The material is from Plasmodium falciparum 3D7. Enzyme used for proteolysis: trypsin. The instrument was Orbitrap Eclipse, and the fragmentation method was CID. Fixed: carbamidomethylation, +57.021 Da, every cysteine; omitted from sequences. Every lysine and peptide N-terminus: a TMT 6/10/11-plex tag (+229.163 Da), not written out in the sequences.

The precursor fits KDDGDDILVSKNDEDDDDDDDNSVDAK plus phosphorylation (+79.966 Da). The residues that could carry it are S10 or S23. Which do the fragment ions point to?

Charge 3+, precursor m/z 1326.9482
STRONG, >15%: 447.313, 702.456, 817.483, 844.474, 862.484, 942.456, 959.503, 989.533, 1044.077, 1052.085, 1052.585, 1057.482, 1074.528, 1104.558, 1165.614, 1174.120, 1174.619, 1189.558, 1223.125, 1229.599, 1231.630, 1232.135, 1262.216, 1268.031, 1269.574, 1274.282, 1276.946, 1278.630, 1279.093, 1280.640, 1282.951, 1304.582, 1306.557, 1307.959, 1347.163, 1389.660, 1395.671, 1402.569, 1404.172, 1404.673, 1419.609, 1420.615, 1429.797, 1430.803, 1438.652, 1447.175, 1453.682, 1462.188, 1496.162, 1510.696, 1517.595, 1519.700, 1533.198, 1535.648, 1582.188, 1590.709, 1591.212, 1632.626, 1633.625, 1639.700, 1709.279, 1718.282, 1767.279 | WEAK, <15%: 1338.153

The site of modification is S23; the peptide is KDDGDDILVSKNDEDDDDDDDNS(ph)VDAK. Fits S23, not S10: b13(2+) at 1052.085, b15(2+) at 1174.120 and b16(2+) at 1231.630.

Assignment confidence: near certain, 99%
Marked peaks:
mz,ion
447.313,y2
702.456,b2
817.483,b3
844.474,y6-98
942.456,y6
959.503,y7-98
989.533,b5
1052.085,b13(2+)
1052.585,b13(2+) iso1
1057.482,y7
1074.528,y8-98
1104.558,b6
1165.614,b15-17(2+)
1174.120,b15(2+)
1174.619,b15(2+) iso1
1189.558,y9-98
1223.125,b16-17(2+)
1231.630,b16(2+)
1232.135,b16(2+) iso1
1280.640,b17-17(2+)
1304.582,y10-98
1338.153,b18-17(2+)
1395.671,b19-17(2+)
1402.569,y10
1404.172,b19(2+)
1419.609,y11-98
1420.615,y11-98 iso1
1429.797,b9
1430.803,b9 iso1
1510.696,b21-17(2+)
1517.595,y11
1632.626,y12
1633.625,y12 iso1
1709.279,b24(2+)